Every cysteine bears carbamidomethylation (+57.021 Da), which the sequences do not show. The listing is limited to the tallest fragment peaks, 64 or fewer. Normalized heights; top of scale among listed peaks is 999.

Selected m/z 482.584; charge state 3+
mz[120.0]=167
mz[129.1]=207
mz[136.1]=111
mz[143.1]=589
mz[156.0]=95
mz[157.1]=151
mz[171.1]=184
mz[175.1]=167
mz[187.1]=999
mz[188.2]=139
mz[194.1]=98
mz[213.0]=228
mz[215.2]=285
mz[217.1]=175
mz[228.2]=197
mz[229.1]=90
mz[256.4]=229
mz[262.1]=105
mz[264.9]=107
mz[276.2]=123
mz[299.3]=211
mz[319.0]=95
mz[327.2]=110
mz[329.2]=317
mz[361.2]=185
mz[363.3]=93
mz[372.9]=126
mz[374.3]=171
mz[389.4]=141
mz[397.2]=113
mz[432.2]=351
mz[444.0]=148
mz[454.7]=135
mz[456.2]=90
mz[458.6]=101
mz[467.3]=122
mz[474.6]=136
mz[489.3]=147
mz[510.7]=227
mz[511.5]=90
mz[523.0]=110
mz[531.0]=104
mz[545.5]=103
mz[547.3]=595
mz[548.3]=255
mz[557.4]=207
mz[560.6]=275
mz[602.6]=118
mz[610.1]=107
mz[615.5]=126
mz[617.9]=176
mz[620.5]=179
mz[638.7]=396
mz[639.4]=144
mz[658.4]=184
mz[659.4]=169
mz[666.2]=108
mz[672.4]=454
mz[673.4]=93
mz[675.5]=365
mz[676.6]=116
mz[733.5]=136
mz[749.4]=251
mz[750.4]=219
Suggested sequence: SEKVIDVQDAWR (firm, 99%)
Chemical formula: C63H100N18O21; Explained intensity: 27%; From protein: Acetyl-coenzyme A synthetase (acsA, A9W5V0); Position in protein: 2-13; Taxon: Methylorubrum extorquens; Stretches of unproven order: S1-E2, K3-I5
Matched peaks:
ion	m/z
y1-H2O	157.1
y1	175.1
b2	217.1
b3-H2O	327.2
y2	361.2
y3	432.2
y4	547.3
y4 iso1	548.3
b5	557.4
y10++	615.5
b6	672.4
b6 iso1	673.4
y5	675.5
y5 iso1	676.6

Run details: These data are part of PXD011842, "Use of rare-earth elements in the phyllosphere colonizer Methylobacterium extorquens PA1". The material is from Methylorubrum extorquens PA1. The sample: strain: PA1; material: bacterial cells. The protease used was trypsin. Spectra from Orbitrap Fusion, fragmentation method HCD. Fragment tolerance: 0.5 m/z.